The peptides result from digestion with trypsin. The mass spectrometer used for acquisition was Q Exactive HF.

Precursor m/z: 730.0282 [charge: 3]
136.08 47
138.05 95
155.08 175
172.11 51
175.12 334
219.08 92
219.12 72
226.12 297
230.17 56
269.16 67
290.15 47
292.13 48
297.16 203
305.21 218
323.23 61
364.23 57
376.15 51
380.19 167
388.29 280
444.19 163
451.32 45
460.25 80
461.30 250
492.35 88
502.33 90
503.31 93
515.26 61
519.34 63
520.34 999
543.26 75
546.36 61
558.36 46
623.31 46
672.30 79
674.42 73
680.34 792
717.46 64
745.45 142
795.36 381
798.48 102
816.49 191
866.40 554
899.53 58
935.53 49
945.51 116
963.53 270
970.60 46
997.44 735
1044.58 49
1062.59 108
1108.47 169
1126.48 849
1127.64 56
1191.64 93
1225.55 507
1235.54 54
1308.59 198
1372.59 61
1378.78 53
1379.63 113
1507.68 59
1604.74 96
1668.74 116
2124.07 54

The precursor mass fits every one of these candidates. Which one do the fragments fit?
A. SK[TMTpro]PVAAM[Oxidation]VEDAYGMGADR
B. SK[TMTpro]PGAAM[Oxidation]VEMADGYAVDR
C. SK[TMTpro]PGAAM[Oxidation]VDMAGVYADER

B
Per candidate, the matched b and y ions number 4 for A, 19 for B and 11 for C.

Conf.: very high
Identified fragments: 175.12 y1; 290.15 y2; 460.25 y4; 623.31 y5; 680.34 y6; 795.36 y7; 866.40 y8; 997.44 y9; 1126.48 y10; 1225.55 y11; 1372.59 y12; 1668.74 y16; 520.34 b2; 674.42 b4; 745.45 b5; 816.49 b6; 963.53 b7; 1062.59 b8; 1191.64 b9; 1108.47 y10-18; 1308.59 y12-64; 1379.63 y13-64; 1507.68 y15-64; 1604.74 y16-64; 502.33 b2-18; 503.31 b2-17; 364.23 b5-18^2; 798.48 b6-18; 899.53 b7-64; 945.51 b7-18; 1044.58 b8-18; 1127.64 b9-64; 492.35 a2; 717.46 a5; 935.53 a7; 155.08 int PG; 219.08 int AM[Oxidation]; 226.12 int PGA; 292.13 int GYA; 297.16 int PGAA; 376.15 int M[Oxidation]VE; 444.19 int PGAAM[Oxidation]; 543.26 int PGAAM[Oxidation]V; 136.08 imm Y; 305.21 intact tag